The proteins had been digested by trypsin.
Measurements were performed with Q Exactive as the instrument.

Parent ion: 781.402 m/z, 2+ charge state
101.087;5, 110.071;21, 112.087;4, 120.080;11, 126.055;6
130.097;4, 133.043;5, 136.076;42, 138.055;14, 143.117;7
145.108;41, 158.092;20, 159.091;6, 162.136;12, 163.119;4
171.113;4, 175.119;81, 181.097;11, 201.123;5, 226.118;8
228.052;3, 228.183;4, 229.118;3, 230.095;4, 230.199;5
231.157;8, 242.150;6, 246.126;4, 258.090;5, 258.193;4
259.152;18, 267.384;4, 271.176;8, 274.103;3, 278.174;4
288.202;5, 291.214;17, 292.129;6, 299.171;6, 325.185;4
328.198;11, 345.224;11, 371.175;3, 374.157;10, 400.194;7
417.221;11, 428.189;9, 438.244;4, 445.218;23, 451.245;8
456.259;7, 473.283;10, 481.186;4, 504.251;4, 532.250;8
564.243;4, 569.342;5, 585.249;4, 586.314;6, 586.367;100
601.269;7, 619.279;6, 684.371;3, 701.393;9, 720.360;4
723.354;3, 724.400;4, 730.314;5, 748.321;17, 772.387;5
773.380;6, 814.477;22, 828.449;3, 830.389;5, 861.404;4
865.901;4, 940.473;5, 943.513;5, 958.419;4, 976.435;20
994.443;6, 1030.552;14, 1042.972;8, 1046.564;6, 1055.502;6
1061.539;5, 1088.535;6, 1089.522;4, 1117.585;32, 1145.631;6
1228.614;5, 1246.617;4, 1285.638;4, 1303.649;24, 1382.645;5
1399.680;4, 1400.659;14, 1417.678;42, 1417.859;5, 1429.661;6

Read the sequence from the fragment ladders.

The uncharged mass of the precursor at m/z 781.402 (2+) is 1560.789 Da.

y series, read from the C-terminus, starting from water plus a proton (19.018):
y1 175.119: +156.101 = R
y2 288.202: +113.083 = L/I
y3 345.224: +57.022 = G
y4 473.283: +128.059 = Q
y5 586.367: +113.084 = L/I
y6 701.393: +115.026 = D
y7 814.477: +113.084 = L/I
y8 943.513: +129.036 = E
y9 1030.552: +87.039 = S
y10 1117.585: +87.033 = S
y11 1246.617: +129.032 = E
y12 1303.649: +57.032 = G
From the end of the y ladder to the whole peptide (MH+): 258.15 = N with the terminal +144.10

From a start of one proton (1.007), the b ions read from the N-terminal end:
b1 259.152: +258.145 = N with the terminal +144.10
b? 445.218: +186.066 = tentatively W, or A + D, or E + G, order unknown
b? 532.250: +87.032 = S
b? 619.279: +87.029 = S
b? 748.321: +129.042 = E
b? 861.404: +113.083 = L/I
b? 976.435: +115.031 = D
b? 1089.522: +113.087 = L/I

Sequence matched: [+144.1021]-NGESSELDLQGIR (theoretical mass 1560.787 Da). Caveat: nothing in these steps tells L from I.

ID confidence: 99%
Ions assigned:
- y_1, 175.12
- y_2, 288.20
- y_3, 345.22
- y_4, 473.28
- y_5, 586.37
- y_6, 701.39
- y_7, 814.48
- y_8, 943.51
- y_9, 1030.55
- y_10, 1117.59
- y_11, 1246.62
- y_12, 1303.65
- b_1, 259.15
- b_3, 445.22
- b_4, 532.25
- b_5, 619.28
- b_6, 748.32
- b_7, 861.40
- b_8, 976.44
- b_9, 1089.52
- y_1-NH3, 158.09
- y_2-NH3, 271.18
- y_3-NH3, 328.20
- y_4-NH3, 456.26
- y_5-NH3, 569.34
- y_6-NH3, 684.37
- y_11-H2O, 1228.61
- y_12-H2O, 1285.64
- b_3-NH3, 428.19
- b_5-H2O, 601.27
- b_6-H2O, 730.31
- b_8-H2O, 958.42
- a_1, 231.16
- a_3, 417.22
- a_4, 504.25
- precursor-H2O^2+, 772.39
- int(GI-CO), 143.12
- int(GI), 171.11
- int(LD-CO), 201.12
- int(LD), 229.12
- int(LQ), 242.15
- int(GES), 274.10
- int(LQG), 299.17
- immonium R-NH3, 112.09
- intact tag, 145.11